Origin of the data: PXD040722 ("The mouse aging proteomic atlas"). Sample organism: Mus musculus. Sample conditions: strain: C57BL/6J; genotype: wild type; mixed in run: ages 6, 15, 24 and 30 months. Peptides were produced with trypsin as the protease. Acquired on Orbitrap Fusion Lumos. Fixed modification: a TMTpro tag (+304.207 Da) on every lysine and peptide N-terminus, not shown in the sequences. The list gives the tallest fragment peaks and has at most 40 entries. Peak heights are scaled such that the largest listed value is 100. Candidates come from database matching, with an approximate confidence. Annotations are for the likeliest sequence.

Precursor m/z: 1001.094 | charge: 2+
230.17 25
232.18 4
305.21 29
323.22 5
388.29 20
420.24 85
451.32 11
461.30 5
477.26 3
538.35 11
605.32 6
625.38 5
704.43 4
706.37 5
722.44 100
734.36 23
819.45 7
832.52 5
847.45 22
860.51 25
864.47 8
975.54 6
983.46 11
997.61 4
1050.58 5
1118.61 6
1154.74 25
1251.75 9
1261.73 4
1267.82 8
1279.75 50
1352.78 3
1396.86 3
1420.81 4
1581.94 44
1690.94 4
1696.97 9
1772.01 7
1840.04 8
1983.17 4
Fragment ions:
mz,ion
451.32,y1
538.35,y2
625.38,y3
722.44,y4
1154.74,y5
1267.82,y6
1396.86,y7
1581.94,y9
420.24,b1
477.26,b2
605.32,b3
734.36,b4
847.45,b5
1279.75,b6
704.43,y4-H2O
1261.73,b6-H2O
706.37,a4
819.45,a5
1251.75,a6
305.21,cleaved tag
First choice: N[Deamidated]GQEIKPSSK (99%)
PTMs: deamidation on N1 | Elemental formula: C69[13C]21H152N16[15N]6O27 | Theoretical neutral mass: 2000.1724 Da | Share of listed intensity explained: 73% | Bond coverage: 9 of 9 | Protein: Myosin-binding protein C, fast-type (Mybpc2, Q5XKE0) | Species: Mus musculus | Stretches of unproven order: none